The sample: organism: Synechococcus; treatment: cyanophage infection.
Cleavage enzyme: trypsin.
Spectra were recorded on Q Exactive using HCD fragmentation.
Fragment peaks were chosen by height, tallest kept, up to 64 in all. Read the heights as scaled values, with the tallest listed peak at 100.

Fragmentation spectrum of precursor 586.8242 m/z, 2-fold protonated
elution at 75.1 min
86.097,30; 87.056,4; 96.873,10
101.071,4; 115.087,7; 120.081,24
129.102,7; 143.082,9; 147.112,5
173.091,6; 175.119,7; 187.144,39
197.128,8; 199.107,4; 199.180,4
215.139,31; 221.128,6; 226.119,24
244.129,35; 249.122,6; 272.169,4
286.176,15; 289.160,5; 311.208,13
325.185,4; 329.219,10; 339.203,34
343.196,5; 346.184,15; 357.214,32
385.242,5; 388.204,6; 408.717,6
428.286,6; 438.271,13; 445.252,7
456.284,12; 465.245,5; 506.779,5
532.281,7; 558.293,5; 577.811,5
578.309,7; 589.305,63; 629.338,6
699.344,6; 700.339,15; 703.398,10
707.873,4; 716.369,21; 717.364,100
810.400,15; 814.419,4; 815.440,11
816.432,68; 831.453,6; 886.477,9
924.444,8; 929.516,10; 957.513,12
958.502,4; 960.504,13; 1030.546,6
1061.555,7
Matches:
1. AATLVQGSVGGGR [0.99]
PTMs: none | Elemental formula: C48H85N17O17 | Calculated mass: 1171.6309 Da | Precursor error: +2.5 ppm | Explained intensity: 71% | Cleavages seen: 10 of 12 | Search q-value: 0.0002 | Order not shown by the fragments: none
Fragment ions: y1 +R = 175.119; y3 +GG = 289.160; y4 +G = 346.184; y5 +V = 445.252; y6 +S = 532.281; y7 +G = 589.305; y8 +Q = 717.364; y9 +V = 816.432; y9^2 = 408.717; y10 +L = 929.516; b2 +AA = 143.082; b3 +T = 244.129; b4 +L = 357.214; b5 +V = 456.284; y8-NH3 = 700.339; y11-H2O^2 = 506.779; b3-H2O = 226.119; b4-H2O = 339.203; b5-H2O = 438.271; a2 = 115.087; a4 = 329.219; a5 = 428.286; prec-NH3^2 = 578.309; int(AT) = 173.091; int(TL-CO) = 187.144; int(TL-H2O) = 197.128; int(TL) = 215.139; int(ATL) = 286.176; int(ATLV) = 385.242; L/I immonium = 86.097; Q immonium = 101.071